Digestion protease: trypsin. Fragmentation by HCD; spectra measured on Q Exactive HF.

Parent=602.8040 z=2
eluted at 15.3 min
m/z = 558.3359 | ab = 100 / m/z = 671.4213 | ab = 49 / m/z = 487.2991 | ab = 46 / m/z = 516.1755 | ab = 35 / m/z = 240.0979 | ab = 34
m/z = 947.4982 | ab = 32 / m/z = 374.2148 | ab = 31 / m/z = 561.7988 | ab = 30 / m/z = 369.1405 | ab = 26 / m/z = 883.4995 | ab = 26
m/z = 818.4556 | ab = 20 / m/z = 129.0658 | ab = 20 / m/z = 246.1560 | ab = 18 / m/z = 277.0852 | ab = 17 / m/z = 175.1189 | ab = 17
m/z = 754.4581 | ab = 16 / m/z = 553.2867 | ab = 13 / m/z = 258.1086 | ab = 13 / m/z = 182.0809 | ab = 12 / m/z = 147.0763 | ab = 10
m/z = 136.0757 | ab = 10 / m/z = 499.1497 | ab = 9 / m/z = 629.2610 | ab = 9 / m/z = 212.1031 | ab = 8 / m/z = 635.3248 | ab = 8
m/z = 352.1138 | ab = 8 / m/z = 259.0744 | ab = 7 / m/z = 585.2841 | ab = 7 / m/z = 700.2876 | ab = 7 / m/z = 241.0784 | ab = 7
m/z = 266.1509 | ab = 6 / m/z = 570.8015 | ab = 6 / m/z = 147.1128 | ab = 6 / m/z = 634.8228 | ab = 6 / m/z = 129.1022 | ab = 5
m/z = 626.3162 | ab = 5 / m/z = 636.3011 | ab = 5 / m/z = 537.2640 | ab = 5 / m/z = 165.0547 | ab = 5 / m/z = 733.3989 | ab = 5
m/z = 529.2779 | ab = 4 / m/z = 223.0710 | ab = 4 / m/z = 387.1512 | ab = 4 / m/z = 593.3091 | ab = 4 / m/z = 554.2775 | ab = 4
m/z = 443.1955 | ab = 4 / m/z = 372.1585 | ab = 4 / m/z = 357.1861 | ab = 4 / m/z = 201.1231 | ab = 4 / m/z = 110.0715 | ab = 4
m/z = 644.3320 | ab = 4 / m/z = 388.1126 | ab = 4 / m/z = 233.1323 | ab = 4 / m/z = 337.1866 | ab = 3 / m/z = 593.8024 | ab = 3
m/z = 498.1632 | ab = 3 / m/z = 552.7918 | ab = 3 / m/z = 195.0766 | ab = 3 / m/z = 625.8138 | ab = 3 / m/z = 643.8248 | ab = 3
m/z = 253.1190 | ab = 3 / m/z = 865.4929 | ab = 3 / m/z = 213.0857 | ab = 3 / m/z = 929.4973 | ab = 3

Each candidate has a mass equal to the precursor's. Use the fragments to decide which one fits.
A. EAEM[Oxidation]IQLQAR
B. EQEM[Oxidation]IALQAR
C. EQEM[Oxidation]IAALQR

Select B (EQEM[Oxidation]IALQAR). b and y ions matched in the spectrum: 4 for A, 10 for B and 8 for C.

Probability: 99%
Peak annotations: 175.1189 [y1], 246.1560 [y2], 374.2148 [y3], 487.2991 [y4], 558.3359 [y5], 671.4213 [y6], 818.4556 [y7], 947.4982 [y8], 258.1086 [b2], 387.1512 [b3], 357.1861 [y3-NH3], 754.4581 [y7-CH4SO], 883.4995 [y8-CH4SO], 529.2779 [y9-H2O++], 240.0979 [b2-H2O], 369.1405 [b3-H2O], 516.1755 [b4-H2O], 629.2610 [b5-H2O], 570.8015 [precursor-CH4SO++], 593.8024 [precursor-H2O++], 259.0744 [internal-EM[Oxidation]-H2O], 277.0852 [internal-EM[Oxidation]]